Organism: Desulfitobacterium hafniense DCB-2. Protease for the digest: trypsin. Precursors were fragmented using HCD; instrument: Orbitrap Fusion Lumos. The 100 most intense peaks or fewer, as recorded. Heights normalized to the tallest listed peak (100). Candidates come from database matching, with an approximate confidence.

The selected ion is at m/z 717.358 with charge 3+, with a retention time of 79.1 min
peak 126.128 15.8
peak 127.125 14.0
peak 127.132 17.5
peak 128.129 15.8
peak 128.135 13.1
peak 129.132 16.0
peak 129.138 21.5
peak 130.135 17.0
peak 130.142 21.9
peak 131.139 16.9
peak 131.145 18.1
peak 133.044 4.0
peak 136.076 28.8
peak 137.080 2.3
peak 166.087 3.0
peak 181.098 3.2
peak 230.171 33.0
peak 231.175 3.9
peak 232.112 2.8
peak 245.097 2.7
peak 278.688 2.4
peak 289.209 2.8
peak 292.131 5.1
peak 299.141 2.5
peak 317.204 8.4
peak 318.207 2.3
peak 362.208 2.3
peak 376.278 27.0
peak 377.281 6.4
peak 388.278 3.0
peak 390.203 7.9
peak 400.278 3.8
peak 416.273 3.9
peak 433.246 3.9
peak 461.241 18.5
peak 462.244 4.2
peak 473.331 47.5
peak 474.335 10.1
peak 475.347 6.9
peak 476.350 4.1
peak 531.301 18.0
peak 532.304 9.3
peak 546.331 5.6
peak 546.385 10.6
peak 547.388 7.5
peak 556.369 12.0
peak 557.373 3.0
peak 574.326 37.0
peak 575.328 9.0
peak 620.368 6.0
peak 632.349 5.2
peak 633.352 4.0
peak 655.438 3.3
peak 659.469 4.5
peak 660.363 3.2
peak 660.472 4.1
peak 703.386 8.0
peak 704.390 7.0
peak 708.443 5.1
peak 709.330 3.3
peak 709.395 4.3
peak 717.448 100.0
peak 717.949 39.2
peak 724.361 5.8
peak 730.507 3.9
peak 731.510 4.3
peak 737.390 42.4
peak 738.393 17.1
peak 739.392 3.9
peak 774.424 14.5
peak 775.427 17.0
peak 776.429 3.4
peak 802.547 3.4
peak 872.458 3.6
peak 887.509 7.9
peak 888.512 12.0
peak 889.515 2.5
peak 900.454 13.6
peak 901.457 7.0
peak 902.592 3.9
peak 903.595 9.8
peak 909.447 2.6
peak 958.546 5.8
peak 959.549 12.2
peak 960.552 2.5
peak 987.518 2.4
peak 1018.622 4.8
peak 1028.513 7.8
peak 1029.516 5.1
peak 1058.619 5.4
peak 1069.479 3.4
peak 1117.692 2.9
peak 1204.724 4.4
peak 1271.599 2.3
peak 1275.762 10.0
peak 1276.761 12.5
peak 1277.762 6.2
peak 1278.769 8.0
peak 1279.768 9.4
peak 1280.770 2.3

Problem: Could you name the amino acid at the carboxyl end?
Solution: The residue is lysine (K).

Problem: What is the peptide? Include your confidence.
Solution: (+229.16)-C(+57.02)AIYYQAGDC(+57.02)VM(+15.99)PK(+229.16) (firm)

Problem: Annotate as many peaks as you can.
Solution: 376.278 -> y1, 473.331 -> y2, 620.368 -> y3, 390.203 -> b1, 461.241 -> b2, 574.326 -> b3, 737.390 -> b4, 900.454 -> b5, 1028.513 -> b6, 1271.599 -> b9, 556.369 -> y3-CH4SO, 655.438 -> y4-CH4SO, 987.518 -> y7-CH4SO, 362.208 -> a1, 433.246 -> a2, 546.331 -> a3, 709.395 -> a4, 872.458 -> a5, 133.044 -> immonium C(cam), 136.076 -> immonium Y, 230.171 -> whole tag, 126.128 -> reporter, 127.125 -> reporter, 127.132 -> reporter, 128.129 -> reporter, 128.135 -> reporter, 129.132 -> reporter, 129.138 -> reporter, 130.135 -> reporter, 130.142 -> reporter, 131.139 -> reporter, 131.145 -> reporter, 137.080 -> immonium Y M+1, 231.175 -> whole tag M+1, 377.281 -> y1 M+1, 462.244 -> b2 M+1, 474.335 -> y2 M+1, 557.373 -> y3-CH4SO M+1, 575.328 -> b3 M+1, 738.393 -> b4 M+1, 739.392 -> b4 M+2, 901.457 -> b5 M+1, 1029.516 -> b6 M+1
Likely co-fragmented peptide: (+229.16)-SVDTAAIAVK(+229.16) (2+, m/z 716.95): 416.273 -> b2, 475.347 -> y2, 531.301 -> b3, 546.385 -> y3, 632.349 -> b4, 659.469 -> y4, 703.386 -> b5, 730.507 -> y5, 774.424 -> b6, 887.509 -> b7, 902.592 -> y7, 958.546 -> b8